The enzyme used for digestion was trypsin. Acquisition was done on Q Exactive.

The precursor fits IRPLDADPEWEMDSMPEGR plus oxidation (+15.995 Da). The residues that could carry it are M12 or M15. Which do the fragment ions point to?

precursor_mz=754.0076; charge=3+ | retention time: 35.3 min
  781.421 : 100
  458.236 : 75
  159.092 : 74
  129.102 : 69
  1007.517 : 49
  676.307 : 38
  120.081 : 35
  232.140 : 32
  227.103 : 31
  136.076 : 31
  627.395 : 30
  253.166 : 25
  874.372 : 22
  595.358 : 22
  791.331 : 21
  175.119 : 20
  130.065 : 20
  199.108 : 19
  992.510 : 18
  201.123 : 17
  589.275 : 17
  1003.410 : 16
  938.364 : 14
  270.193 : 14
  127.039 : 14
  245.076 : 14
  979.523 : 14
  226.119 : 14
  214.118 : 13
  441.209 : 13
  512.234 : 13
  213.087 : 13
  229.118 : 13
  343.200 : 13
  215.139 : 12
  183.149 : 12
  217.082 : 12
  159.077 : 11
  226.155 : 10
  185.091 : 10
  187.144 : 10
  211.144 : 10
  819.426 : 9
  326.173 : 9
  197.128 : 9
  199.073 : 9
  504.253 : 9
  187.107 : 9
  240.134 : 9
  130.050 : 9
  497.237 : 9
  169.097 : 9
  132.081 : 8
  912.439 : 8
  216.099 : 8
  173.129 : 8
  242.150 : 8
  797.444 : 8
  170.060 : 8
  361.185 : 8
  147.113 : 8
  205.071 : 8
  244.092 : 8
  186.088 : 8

Ion(s) y5 at 589.275, y6 at 676.307 and y7 at 791.331: match for M12, no match for M15. M12 is the modified position, so the peptide reads IRPLDADPEWEM[Oxidation]DSMPEGR.

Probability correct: 99%
Fragment assignments: y1 175.119, y2 232.140, y3 361.185, y4 458.236, y5 589.275, y6 676.307, y7 791.331, y8 938.364, b2 270.193, b5 595.358, b7 781.421, b9 1007.517, y4-NH3 441.209, y8-CH4SO 874.372, y9-CH4SO 1003.410, b2-NH3 253.166, a9 979.523, internal PL-CO 183.149, internal DP-CO 185.091, internal PE-CO 199.108, internal LD-CO 201.123, internal PL 211.144, internal DP 213.087, internal PE 227.103, internal LD 229.118, internal PLD 326.173, internal PLDAD 512.234, Imm-W 159.092